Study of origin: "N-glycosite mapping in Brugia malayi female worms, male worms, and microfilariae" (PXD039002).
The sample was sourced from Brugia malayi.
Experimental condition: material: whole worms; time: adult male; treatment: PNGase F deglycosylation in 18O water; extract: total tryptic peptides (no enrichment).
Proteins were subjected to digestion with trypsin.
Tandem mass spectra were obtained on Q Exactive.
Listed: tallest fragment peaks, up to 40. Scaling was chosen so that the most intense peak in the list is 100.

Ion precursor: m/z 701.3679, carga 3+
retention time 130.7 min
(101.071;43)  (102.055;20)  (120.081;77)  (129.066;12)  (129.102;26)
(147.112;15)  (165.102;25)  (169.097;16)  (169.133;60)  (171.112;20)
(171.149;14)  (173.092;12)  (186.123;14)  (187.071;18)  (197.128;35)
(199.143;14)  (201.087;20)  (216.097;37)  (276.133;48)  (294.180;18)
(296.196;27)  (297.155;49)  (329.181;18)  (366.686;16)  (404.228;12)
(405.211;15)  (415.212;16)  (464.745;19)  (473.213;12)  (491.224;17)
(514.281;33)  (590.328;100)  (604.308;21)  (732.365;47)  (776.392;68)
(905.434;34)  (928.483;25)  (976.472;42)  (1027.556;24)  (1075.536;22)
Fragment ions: immonium Q (101.071), immonium E (102.055), immonium F (120.081), y1-H2O (129.102), y1 (147.112), internal-PA (169.097), internal-PV-CO (169.133), internal-VA (171.112), internal-VV-CO (171.149), internal-AE-CO (173.092), internal-EG (187.071), internal-PV (197.128), internal-VV (199.143), internal-AE (201.087), internal-QS (216.097), b2 (276.133), y2 (294.180), internal-PVV (296.196), internal-PAQ (297.155), internal-SQI (329.181), y3-H2O (404.228), y3-NH3 (405.211), b4-H2O (473.213), b4 (491.224), y5 (590.328), b5 (604.308), b6 (732.365), y7 (776.392), y8 (905.434), b8 (928.483), y9 (976.472), b9 (1027.556), y10 (1075.536)
Ranking: {"FQSQIQPVVVAEGEPAQFK": 0.99}
Modified residues: none; Formula: C96H148N24O29; Calculated mass: 2101.0844 Da; Share of listed intensity explained: 88%; Bonds covered: 12 of 18; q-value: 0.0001; Protein match: Prion-like-, putative (Bma-ketn-1, A0A4E9FQM8); Location: 4675-4693; Protein's organism: Brugia malayi; Observed mass: 2101.082 Da; Order taken from the database: F1-Q2, S3-Q4, P7-V8, G13-E14, P15-Q17